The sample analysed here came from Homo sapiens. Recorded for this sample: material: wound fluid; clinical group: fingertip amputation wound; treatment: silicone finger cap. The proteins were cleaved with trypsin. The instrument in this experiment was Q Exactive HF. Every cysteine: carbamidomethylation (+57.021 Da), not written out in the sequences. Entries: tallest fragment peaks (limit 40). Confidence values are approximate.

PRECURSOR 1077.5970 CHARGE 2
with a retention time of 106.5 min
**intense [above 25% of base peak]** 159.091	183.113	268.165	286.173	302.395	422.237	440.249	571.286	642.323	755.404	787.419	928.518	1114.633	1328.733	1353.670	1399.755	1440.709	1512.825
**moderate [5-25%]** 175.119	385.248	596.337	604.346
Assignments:
175.119	y1
787.419	y7
1114.633	y10
1328.733	y12
1399.755	y13
1512.825	y14
183.113	b2
440.249	b5
571.286	b6
642.323	b7
755.404	b8
422.237	b5-H2O
Top hit: [+26.0157]-VGLSGMAIADVTLLSGFHALR, probability 40%
Observed mass: 2153.179 Da